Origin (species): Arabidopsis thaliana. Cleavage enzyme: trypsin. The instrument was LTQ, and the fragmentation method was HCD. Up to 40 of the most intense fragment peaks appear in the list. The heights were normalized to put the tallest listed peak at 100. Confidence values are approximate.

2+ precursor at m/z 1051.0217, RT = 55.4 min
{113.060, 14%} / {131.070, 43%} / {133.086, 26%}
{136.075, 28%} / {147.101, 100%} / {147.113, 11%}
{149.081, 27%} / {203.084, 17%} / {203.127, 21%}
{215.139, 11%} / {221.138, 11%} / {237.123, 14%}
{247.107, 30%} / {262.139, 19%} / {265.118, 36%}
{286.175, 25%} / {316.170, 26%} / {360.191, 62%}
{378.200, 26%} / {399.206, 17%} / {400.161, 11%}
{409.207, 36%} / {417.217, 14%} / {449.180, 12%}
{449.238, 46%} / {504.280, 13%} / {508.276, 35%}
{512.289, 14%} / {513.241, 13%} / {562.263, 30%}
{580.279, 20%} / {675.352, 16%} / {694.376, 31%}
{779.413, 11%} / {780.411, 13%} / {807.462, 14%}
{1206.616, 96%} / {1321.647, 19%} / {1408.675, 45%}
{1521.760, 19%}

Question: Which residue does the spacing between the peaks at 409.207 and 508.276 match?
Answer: The difference is 99.069, which corresponds to valine (V), residue mass 99.068.

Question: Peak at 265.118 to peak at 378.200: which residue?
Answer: The residue matching the gap of 113.082 is leucine or isoleucine (L/I), residue mass 113.084.

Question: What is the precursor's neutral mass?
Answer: It comes to 2100.029 Da, via (m/z − 1.00728) × 2.

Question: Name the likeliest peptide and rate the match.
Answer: YTIAMLSDPC[Carbamidomethyl]AALSVVFDK, probability 99%

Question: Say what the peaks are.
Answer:
136.075 imm(Y)
147.113 y_1
203.084 internal AM
215.139 internal TI
237.123 a_2
247.107 b_2-H2O
262.139 y_2
265.118 b_2
286.175 internal TIA
316.170 internal IAM
360.191 b_3-H2O
378.200 b_3
400.161 internal PC[Carbamidomethyl]AA
409.207 y_3
417.217 internal TIAM
449.238 b_4
508.276 y_4
562.263 b_5-H2O
580.279 b_5
675.352 b_6-H2O
694.376 y_6
807.462 y_7
1206.616 y_11
1321.647 y_12
1408.675 y_13
1521.760 y_14

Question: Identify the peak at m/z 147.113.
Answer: It is y_1 at m/z 147.113: the last residue (K), charge 1+.

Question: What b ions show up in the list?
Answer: b2, b3, b4 and b5.